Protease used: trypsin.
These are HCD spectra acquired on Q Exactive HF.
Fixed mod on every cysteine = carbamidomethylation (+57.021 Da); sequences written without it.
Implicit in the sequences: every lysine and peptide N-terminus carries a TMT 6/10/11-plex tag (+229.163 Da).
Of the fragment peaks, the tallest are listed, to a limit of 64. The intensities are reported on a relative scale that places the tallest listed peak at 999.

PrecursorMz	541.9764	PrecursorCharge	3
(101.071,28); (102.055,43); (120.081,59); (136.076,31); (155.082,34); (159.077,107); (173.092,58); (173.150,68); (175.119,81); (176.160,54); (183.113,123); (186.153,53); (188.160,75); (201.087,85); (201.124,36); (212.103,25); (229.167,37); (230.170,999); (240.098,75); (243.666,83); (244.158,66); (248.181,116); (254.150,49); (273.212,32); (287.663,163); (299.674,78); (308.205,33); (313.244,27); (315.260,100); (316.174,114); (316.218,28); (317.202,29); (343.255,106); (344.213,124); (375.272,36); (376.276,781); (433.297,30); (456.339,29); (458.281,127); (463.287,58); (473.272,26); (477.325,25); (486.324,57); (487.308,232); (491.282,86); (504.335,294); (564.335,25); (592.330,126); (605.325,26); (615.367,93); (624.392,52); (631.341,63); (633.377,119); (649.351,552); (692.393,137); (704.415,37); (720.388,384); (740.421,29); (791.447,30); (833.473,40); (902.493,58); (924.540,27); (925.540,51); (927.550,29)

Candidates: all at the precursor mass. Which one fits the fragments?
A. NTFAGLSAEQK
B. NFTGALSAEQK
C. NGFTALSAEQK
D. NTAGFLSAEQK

Candidate B: NFTGALSAEQK.

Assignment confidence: near certain
Annotated peaks:
101.071  imm(Q)
102.055  imm(E)
120.081  imm(F)
159.077  int TG
173.092  int AE-CO
183.113  int LS-H2O
201.087  int AE
201.124  int LS
230.170  whole tag
244.158  y(2)-NH3^2
316.218  a(1)
344.213  b(1)
376.276  y(1)
463.287  a(2)
473.272  b(2)-H2O
486.324  y(2)-H2O
487.308  y(2)-NH3
491.282  b(2)
504.335  y(2)
564.335  a(3)
592.330  b(3)
615.367  y(3)-H2O
631.341  b(4)-H2O
633.377  y(3)
649.351  b(4)
692.393  a(5)
704.415  y(4)
720.388  b(5)
791.447  y(5)
833.473  b(6)
902.493  b(7)-H2O